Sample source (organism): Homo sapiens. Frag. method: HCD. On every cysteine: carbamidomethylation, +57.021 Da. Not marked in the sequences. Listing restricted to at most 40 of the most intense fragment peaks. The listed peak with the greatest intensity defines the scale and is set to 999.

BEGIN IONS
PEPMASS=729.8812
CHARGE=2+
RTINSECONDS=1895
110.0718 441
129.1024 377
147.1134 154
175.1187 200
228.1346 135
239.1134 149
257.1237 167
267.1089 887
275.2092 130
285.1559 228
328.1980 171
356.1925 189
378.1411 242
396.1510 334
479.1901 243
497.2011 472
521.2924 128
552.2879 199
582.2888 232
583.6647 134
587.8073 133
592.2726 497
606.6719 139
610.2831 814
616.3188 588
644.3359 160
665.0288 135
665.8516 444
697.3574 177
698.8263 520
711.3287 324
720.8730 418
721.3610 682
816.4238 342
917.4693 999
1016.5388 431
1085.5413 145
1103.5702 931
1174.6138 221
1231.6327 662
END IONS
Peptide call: GAVGASVTSSTHEKK
Reliability: 0.99
Close rivals: none
Chemical formula: C60H103N19O23; Calculated monoisotopic mass: 1457.7474 Da; Share of listed intensity explained: 64%; Bond coverage: 9 of 14; Neutral mass: 1457.748 Da; Order not shown by the fragments: G1-A2, S9-E13
Annotation: 917.4693 y8 | 1103.5702 y10 | 267.1089 HE internal | 721.3610 precursor-NH3²⁺ | 1231.6327 y12 | 616.3188 y12²⁺ | 665.8516 y13²⁺ | 110.0718 immonium H | 1016.5388 y9 | 720.8730 precursor-H2O²⁺ | 129.1024 y1-H2O | 816.4238 y7 | 285.1559 b4 | 1174.6138 y11 | 552.2879 y10²⁺ | 356.1925 b5 | 328.1980 a5 | 147.1134 y1 | 239.1134 TH internal | 228.1346 b3 | 587.8073 y11²⁺ | 275.2092 y2